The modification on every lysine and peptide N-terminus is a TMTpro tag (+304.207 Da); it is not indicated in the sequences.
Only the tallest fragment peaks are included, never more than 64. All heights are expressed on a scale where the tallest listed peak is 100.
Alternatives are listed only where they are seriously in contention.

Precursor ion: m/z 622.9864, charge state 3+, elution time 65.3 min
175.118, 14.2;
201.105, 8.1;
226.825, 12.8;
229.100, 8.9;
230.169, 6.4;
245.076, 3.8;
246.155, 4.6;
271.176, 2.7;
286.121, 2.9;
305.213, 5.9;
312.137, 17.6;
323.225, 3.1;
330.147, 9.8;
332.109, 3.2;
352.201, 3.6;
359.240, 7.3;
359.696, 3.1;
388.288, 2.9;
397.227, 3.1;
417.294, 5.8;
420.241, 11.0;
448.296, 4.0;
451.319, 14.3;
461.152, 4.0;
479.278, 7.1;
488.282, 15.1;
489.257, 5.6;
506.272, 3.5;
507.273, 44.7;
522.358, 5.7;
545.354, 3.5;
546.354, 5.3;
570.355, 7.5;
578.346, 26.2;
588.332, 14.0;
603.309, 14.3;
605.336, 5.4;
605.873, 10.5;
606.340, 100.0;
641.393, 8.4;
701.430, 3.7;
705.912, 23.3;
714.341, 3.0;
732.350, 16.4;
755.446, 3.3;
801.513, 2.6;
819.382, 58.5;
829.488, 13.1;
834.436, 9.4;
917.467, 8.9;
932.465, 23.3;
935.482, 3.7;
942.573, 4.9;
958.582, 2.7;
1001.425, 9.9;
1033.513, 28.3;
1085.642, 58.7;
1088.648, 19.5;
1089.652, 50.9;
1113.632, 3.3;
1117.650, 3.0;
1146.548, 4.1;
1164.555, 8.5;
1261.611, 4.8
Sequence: DSVPMTLSEDEIAR - confident, 99%
Mods: only the fixed ones
Elemental formula: C72[13C]7H132N18[15N]2O29S
Calculated mass: 1865.9365 Da
Backbone bonds with an ion: 13 of 13
Observed mass: 1865.937 Da
Annotated peaks: {"175.118": "y1", "201.105": "int PM-CO", "229.100": "int PM", "245.076": "int ED", "246.155": "y2", "305.213": "intact tag", "312.137": "int PMT-H2O", "330.147": "int PMT", "332.109": "int SED", "359.240": "y3", "420.241": "b1", "461.152": "int SEDE", "479.278": "a2", "488.282": "y4", "489.257": "b2-H2O", "507.273": "b2", "578.346": "a3", "588.332": "b3-H2O", "603.309": "y5", "606.340": "b3", "714.341": "y6-H2O", "732.350": "y6", "819.382": "y7", "834.436": "b5", "917.467": "b6-H2O", "932.465": "y8", "935.482": "b6", "1033.513": "y9", "1146.548": "y10-H2O", "1164.555": "y10", "1261.611": "y11"}

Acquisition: Protein cleavage by trypsin. The spectra were recorded on Orbitrap Fusion Lumos.